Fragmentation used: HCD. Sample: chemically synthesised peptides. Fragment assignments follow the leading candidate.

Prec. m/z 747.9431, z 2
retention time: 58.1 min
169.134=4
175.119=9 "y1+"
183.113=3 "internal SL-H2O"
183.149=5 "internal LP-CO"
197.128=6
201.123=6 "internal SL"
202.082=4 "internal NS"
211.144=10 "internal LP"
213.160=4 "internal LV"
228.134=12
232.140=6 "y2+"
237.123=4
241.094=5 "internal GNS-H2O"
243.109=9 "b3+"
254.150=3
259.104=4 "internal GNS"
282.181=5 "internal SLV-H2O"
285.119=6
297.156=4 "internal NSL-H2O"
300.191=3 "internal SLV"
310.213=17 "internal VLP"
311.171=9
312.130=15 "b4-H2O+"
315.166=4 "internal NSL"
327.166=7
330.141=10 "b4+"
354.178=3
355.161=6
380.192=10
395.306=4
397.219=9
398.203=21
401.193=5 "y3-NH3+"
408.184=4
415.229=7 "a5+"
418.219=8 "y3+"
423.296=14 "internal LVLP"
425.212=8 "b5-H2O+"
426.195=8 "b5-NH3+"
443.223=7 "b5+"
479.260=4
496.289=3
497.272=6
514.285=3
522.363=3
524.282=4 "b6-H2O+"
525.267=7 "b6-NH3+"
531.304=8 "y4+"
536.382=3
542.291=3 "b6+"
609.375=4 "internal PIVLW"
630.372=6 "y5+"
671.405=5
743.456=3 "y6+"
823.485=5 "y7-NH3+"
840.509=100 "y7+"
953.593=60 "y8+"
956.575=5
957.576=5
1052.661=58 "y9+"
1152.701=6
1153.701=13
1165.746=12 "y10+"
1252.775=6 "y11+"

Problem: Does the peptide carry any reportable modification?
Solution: No reportable modification.

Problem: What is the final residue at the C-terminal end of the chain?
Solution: Arginine, i.e. R.

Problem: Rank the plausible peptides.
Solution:
1. AGNSLVLPIVLWGR - 99%

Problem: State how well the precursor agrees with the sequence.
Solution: Referenced to the computed m/z of 747.9432, the error is -0.1 ppm.